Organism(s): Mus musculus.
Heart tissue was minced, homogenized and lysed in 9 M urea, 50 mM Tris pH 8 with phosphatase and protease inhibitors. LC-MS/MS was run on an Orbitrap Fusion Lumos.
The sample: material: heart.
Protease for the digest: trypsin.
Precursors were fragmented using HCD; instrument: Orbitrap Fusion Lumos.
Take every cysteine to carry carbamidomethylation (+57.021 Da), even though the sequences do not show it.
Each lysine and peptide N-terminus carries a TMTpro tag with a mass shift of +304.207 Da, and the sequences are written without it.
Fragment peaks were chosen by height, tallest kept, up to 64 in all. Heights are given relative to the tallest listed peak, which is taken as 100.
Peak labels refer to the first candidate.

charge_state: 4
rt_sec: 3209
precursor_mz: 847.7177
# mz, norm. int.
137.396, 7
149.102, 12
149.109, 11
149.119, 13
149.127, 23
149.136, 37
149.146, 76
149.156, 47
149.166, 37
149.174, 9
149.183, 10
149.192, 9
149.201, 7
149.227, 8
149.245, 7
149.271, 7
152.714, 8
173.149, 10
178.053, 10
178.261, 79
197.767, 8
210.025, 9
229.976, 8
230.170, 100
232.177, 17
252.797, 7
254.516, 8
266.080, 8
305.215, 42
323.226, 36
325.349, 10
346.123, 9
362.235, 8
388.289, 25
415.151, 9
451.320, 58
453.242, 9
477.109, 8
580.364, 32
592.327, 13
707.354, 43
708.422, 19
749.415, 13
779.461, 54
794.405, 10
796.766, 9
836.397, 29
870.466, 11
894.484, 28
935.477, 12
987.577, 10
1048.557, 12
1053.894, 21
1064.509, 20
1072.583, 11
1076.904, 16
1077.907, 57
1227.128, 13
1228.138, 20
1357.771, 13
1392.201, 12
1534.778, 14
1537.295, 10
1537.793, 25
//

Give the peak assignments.
451.320 = y1 +K; 580.364 = y2 +E; 708.422 = y3 +Q; 779.461 = y4 +A; 894.484 = y5 +D; 362.235 = b1 +G; 592.327 = b3 +TE; 707.354 = b4 +D; 836.397 = b5 +E; 1064.509 = b7 +VE; 870.466 = b15^3; 346.123 = int. TED; 305.215 = tag ion

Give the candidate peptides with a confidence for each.
1) GTEDEVEKYSESVKDAQEK [near certain]

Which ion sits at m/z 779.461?
Ion: y4. m/z: 779.461. Corresponds to the last 4 residues (AQEK), charge 1+.

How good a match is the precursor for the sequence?
The deviation from the calculated m/z of 847.7123 is +6.4 ppm.